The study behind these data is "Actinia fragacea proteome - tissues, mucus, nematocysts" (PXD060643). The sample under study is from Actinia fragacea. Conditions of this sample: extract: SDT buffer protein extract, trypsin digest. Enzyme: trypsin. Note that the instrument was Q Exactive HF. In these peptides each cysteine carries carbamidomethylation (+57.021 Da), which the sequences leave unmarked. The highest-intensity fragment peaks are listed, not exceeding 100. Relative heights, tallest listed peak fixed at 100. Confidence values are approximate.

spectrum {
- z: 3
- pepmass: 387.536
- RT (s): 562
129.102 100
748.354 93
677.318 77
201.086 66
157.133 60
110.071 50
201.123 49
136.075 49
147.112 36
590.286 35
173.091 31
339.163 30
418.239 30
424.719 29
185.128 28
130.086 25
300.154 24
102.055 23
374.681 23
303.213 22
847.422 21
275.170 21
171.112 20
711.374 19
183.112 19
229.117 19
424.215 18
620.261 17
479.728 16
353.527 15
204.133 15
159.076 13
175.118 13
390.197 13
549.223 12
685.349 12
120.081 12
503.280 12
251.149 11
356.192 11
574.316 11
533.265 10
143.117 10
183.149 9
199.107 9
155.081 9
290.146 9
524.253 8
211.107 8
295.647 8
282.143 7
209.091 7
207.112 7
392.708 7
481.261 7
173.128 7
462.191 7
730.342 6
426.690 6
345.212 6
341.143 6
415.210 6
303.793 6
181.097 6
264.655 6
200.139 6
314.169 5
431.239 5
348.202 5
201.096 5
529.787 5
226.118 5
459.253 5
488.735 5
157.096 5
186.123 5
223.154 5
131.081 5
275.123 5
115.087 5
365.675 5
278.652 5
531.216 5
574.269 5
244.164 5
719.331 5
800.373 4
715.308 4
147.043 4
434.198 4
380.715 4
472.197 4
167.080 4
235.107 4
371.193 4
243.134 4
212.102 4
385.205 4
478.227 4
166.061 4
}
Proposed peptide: LAEVASGDDRK, near certain
Modified residues: none
Theoretical neutral mass: 1159.5833 Da
Cleavages seen: 10 of 10
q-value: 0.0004
Neutral mass: 1159.586 Da
Peptide ends: one end was not made by the enzyme
Order not shown by the fragments: none
Ions assigned:
102.06 Imm-E
129.10 y1-H2O
130.09 y1-NH3
147.11 y1
157.13 a2
185.13 b2
282.14 internal AEV-H2O
295.65 y5++
300.15 internal AEV
303.21 y2
314.17 b3
339.16 y6++
365.68 y7-H2O++
371.19 internal AEVA
374.68 y7++
415.21 y8-H2O++
418.24 y3
424.22 y8++
479.73 y9-H2O++
488.74 y9++
524.25 y10++
533.27 y4
590.29 y5
677.32 y6
730.34 y7-H2O
748.35 y7
847.42 y8